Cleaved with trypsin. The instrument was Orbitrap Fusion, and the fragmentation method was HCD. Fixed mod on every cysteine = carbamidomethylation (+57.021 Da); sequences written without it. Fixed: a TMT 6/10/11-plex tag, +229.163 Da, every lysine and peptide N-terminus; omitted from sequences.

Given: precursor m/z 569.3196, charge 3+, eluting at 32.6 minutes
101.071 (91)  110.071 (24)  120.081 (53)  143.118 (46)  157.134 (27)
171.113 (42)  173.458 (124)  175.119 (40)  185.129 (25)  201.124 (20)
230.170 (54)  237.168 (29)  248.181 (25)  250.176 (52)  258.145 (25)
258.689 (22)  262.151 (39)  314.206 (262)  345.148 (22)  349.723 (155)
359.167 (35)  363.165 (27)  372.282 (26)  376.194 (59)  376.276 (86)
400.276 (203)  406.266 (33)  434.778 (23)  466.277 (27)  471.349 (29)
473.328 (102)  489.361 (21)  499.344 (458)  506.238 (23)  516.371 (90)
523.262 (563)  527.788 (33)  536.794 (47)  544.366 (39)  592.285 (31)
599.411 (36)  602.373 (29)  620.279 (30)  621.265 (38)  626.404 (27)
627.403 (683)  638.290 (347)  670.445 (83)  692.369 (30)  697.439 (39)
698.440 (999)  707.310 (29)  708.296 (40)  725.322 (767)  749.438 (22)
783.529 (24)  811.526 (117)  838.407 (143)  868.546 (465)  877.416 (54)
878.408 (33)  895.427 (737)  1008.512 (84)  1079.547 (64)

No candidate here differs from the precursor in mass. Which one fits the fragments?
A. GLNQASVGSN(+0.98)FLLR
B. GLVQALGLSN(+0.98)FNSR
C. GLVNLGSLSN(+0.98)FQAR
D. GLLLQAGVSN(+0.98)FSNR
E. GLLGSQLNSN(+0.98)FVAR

Choice B (GLVQALGLSN(+0.98)FNSR). b and y ion matches: 2 for A, 17 for B, 3 for C, 7 for D and 2 for E.

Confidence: 99%
Peaks accounted for:
ion	m/z
immonium Q	101.071
immonium F	120.081
LG-CO internal	143.118
AL-CO internal	157.134
LG internal	171.113
y1	175.119
AL internal	185.129
LS internal	201.124
tag ion	230.170
GLS internal	258.145
y2	262.151
y3-NH3	359.167
y6^2	363.165
a2	372.282
y3	376.194
b2	400.276
a3	471.349
b3	499.344
y4-NH3	506.238
y4	523.262
a4	599.411
y5-H2O	620.279
y5-NH3	621.265
b4	627.403
y5	638.290
a5	670.445
b5	698.440
y6-H2O	707.310
y6-NH3	708.296
y6	725.322
a6	783.529
b6	811.526
y7	838.407
b7	868.546
y8-H2O	877.416
y8-NH3	878.408
y8	895.427
y9	1008.512
y10	1079.547